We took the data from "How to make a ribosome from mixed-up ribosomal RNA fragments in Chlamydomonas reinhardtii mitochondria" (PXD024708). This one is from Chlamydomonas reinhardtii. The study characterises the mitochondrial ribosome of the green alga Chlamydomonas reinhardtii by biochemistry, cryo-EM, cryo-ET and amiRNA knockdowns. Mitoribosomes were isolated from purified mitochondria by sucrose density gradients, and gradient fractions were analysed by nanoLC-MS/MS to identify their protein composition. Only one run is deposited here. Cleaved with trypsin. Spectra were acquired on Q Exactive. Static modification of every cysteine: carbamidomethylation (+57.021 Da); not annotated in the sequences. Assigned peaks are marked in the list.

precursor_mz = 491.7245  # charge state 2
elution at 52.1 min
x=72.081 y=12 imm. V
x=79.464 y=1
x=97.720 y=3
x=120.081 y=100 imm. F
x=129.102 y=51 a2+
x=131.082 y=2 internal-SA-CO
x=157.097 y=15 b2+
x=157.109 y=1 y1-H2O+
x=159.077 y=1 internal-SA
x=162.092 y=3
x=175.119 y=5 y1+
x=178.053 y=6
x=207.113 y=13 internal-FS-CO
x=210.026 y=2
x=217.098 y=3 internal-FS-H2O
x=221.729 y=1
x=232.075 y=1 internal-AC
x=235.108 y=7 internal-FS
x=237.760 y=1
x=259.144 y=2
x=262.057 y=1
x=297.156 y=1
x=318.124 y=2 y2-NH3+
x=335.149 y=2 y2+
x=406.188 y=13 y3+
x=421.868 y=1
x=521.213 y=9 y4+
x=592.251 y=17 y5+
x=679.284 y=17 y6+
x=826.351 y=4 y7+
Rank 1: GVFSADACR
ID confidence: 0.99
Molecular formula: C40H63N13O14S
Monoisotopic mass: 981.4338 Da
Precursor error: +0.6 ppm
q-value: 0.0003
From protein: Large ribosomal subunit protein uL30m (CHLRE_05g234659v5, A0A2K3DSP9)
Protein's organism: Chlamydomonas reinhardtii
Measured neutral mass: 981.434 Da
Residues the ladder does not order: G1-V2